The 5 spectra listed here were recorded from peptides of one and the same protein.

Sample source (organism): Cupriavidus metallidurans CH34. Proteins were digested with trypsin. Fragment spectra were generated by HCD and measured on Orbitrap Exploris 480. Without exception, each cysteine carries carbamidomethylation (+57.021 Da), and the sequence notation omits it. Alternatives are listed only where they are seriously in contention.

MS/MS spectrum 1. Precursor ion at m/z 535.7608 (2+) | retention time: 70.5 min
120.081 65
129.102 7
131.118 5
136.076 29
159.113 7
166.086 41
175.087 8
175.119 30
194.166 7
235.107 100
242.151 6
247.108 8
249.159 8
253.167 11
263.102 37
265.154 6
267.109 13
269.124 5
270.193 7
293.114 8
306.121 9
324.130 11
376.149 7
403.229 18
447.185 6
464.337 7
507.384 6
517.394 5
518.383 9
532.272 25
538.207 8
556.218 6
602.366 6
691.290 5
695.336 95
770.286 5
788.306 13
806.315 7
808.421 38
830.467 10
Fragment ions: immonium F 120.081, immonium Y 136.076, y1+ 175.119, a2+ 235.107, b2+ 263.102, internal YE 293.114, y3+ 403.229, y4+ 532.272, y5+ 695.336, y6+ 808.421
Top hit: DFIYEVER
Confidence: 0.99

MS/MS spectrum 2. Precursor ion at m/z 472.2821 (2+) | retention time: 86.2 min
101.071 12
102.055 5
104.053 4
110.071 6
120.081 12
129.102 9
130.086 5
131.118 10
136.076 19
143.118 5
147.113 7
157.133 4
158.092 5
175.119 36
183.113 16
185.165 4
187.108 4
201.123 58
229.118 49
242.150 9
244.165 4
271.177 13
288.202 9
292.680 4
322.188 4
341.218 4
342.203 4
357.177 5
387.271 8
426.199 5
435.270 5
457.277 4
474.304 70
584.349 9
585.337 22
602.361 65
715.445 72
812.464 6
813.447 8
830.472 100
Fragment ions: immonium Q 101.071, y1-NH3+ 158.092, y1+ 175.119, internal SV 187.108, a2+ 201.123, b2+ 229.118, internal LQ 242.150, y2-NH3+ 271.177, y2+ 288.202, y5-H2O++ 292.680, b3+ 342.203, internal DLQ 357.177, y3+ 387.271, y4-NH3+ 457.277, y4+ 474.304, y5-H2O+ 584.349, y5-NH3+ 585.337, y5+ 602.361, y6+ 715.445, y7-H2O+ 812.464, y7-NH3+ 813.447, y7+ 830.472
Top hit: IDLQSVLR
Confidence: 0.99

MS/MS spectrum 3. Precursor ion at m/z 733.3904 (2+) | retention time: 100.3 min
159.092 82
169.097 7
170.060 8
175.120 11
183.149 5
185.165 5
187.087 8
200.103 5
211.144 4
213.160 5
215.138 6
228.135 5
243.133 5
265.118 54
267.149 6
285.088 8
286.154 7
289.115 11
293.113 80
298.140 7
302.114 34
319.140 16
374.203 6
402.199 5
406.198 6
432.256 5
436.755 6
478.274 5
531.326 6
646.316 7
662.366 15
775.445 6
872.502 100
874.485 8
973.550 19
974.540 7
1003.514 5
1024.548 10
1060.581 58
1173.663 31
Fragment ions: y1+ 175.120, internal PL-CO 183.149, internal PL 211.144, internal EI-CO 215.138, internal EI 243.133, a2+ 265.118, b2+ 293.113, b3+ 406.198, y4+ 432.256, y8++ 436.755, y9-H2O++ 478.274, y5+ 531.326, y6+ 662.366, y7+ 775.445, y8+ 872.502, y9+ 973.550, y10+ 1060.581, y11+ 1173.663
Top hit: YEISTPLMVTGVR
Confidence: 0.99

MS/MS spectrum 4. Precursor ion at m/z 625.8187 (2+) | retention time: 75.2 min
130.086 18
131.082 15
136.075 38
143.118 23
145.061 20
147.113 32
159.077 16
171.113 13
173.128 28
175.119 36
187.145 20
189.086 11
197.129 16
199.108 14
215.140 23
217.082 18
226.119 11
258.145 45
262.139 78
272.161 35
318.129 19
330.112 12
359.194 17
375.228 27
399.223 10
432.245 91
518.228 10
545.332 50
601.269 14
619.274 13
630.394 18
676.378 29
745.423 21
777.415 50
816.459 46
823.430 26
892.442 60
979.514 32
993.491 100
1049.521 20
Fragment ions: y1-NH3+ 130.086, internal GL-CO 143.118, b2+ 145.061, y1+ 147.113, internal GL 171.113, internal LT-CO 187.145, internal TD-CO 189.086, internal LT-H2O 197.129, internal LT 215.140, internal TD 217.082, b3+ 258.145, y2+ 262.139, internal TDT 318.129, b4+ 359.194, y3+ 375.228, internal IGID 399.223, y4+ 432.245, y5+ 545.332, y6+ 676.378, y7+ 777.415, y8+ 892.442, y9+ 993.491
Top hit: SGLTDTMIGIDK
Confidence: 0.99
Likely interfering peptide: SALYADAALTVR [z=2] - b2+ 159.077, y1+ 175.119, b3+ 272.161, y6+ 630.394, y7+ 745.423, y8+ 816.459

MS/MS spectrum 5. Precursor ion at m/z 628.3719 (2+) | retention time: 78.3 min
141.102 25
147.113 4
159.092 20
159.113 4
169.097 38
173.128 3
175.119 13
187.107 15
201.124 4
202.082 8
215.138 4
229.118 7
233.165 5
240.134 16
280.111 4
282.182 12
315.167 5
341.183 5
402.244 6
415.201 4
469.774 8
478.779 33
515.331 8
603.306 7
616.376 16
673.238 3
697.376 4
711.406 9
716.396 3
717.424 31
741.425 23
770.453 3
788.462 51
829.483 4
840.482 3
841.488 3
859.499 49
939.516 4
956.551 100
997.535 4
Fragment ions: a2+ 159.113, b2-H2O+ 169.097, internal SL-CO 173.128, y1+ 175.119, b2+ 187.107, internal SL 201.124, internal TL 215.138, internal PAA 240.134, b3-H2O+ 282.182, internal PAAT 341.183, y3+ 402.244, y9-H2O++ 469.774, y9++ 478.779, y4+ 515.331, y5+ 616.376, y6+ 717.424, y7-H2O+ 770.453, y7+ 788.462, y8-H2O+ 841.488, y8+ 859.499, y9-NH3+ 939.516, y9+ 956.551
Top hit: VSLPAATTLQVR
Confidence: 0.99

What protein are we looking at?
LysM domain-containing protein (Rmet_4163, Q1LFP6).

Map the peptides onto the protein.
DFIYEVER (36-43), VSLPAATTLQVR (142-153), SGLTDTMIGIDK (161-172), YEISTPLMVTGVR (189-201), IDLQSVLR (528-535).

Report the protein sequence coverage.
53 of 556 residues (10%).